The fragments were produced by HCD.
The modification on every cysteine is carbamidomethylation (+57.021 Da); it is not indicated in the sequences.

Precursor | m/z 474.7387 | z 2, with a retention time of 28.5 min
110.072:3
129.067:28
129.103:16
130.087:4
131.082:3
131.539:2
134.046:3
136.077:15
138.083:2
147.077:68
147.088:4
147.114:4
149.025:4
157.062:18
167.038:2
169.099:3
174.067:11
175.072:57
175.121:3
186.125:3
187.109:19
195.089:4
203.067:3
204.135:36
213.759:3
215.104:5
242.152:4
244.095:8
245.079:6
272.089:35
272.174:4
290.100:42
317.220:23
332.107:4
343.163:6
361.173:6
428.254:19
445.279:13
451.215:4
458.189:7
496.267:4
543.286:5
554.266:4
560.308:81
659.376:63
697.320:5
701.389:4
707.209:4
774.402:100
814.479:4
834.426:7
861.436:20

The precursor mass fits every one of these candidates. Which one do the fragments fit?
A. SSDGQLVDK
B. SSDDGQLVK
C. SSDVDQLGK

Chosen: C (SSDVDQLGK). Looking at matched b and y ions, we get 6 for A, 6 for B and 10 for C.

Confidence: firm
Fragment ions:
774.402 → y7
560.308 → y5
147.077 → a2
659.376 → y6
175.072 → b2
290.100 → b3
204.135 → y2
272.089 → b3-H2O
317.220 → y3
861.436 → y8
428.254 → y4-NH3
187.109 → y2-NH3
157.062 → b2-H2O
129.103 → y1-H2O
445.279 → y4
244.095 → int(DQ)
458.189 → int(DVDQ)
343.163 → int(VDQ)
215.104 → int(DV)
147.114 → y1
130.087 → y1-NH3
242.152 → int(QL)
203.067 → int(SD)
186.125 → y2-H2O